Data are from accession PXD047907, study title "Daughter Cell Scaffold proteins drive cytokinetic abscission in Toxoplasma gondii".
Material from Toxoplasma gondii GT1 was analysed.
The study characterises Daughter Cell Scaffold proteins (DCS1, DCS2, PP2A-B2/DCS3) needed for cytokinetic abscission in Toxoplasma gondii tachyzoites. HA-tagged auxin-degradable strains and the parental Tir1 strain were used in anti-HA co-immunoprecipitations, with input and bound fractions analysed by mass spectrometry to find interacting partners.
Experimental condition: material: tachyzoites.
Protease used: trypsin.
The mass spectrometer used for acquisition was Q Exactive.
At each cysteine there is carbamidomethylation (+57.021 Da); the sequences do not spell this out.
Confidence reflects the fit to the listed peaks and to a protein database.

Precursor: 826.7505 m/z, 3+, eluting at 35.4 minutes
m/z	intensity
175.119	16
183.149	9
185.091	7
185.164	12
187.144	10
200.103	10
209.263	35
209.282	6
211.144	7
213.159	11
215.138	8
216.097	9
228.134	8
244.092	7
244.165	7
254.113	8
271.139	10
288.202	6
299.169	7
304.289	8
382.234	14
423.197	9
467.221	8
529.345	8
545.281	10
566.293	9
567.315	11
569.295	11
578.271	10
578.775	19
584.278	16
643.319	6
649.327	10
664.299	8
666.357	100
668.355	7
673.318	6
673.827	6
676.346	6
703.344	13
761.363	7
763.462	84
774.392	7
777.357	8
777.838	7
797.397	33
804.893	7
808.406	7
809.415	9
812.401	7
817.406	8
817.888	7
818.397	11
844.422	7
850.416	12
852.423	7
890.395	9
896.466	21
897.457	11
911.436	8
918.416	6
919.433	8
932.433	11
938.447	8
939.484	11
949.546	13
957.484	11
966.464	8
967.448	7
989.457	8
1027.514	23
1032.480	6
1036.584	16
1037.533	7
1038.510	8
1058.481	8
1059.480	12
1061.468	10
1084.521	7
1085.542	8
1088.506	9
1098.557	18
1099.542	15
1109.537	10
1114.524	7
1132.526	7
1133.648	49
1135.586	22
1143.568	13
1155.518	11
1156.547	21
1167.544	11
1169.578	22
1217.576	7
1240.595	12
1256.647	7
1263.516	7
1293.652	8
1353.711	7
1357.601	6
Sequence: TLHDVHFSFTCPSSVPHQILR
Estimated confidence: 0.99
Elemental formula: C111H168N32O31S
Matched intensity: 29%
Bond coverage: 14 of 20
Protein's organism: Toxoplasma gondii
Annotated peaks:
175.119: y1
288.202: y2
529.345: y4
763.462: y6
382.234: y6^2
949.546: y8
1036.584: y9
1133.648: y10
567.315: y10^2
1293.652: y11
215.138: b2
467.221: b4
566.293: b5
703.344: b6
850.416: b7
1084.521: b9
919.433: b8-H2O
1167.544: b10-H2O
584.278: b10-H2O^2
664.299: b11-H2O^2
966.464: b17-H2O^2
1143.568: b20-H2O^2
187.144: a2